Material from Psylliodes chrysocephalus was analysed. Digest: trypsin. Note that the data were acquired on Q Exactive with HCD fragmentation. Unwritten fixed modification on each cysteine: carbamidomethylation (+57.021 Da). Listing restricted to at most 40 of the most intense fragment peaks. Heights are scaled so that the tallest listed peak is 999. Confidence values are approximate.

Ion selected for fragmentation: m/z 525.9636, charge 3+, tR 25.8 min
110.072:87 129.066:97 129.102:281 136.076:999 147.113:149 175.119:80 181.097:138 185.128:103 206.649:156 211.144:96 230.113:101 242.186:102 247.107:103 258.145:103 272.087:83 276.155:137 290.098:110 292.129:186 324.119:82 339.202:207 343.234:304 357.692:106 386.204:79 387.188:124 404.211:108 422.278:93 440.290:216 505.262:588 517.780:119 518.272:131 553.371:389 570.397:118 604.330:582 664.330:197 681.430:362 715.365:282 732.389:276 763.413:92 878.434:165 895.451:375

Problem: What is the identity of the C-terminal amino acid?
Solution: K = lysine.

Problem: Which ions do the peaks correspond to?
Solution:
- y(1) +K, 147.113
- y(2) +E, 276.155
- y(3) +Q, 404.211
- y(4) +T, 505.262
- y(5) +V, 604.330
- y(6) +Q, 732.389
- y(7) +Y, 895.451
- b(2) +KL, 242.186
- b(3) +T, 343.234
- b(4) +P, 440.290
- b(5) +L, 553.371
- b(6) +Q, 681.430
- y(1)-H2O, 129.102
- y(2)-H2O, 258.145
- y(3)-H2O, 386.204
- y(3)-NH3, 387.188
- y(6)-NH3, 715.365
- y(6)-H2O²⁺, 357.692
- b(4)-H2O, 422.278
- int. PL, 211.144
- int. TQ, 230.113
- int. QY, 292.129
- int. PLQ, 339.202
- imm(Y), 136.076

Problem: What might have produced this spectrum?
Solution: {"KLTPLQYQVTQEK": "very high, 99%"}

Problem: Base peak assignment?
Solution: The identity of the m/z 136.076 peak is imm(Y): the immonium ion of tyrosine.

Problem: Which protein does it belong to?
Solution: Peptide-methionine (R)-S-oxide reductase (PSYICH_LOCUS863, A0A9P0CBJ6), residues 15 to 27.

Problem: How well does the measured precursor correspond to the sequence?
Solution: The mass error is +1.4 ppm, as the calculated m/z is 525.9629.

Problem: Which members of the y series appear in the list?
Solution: y1, y2, y3, y4, y5, y6 and y7.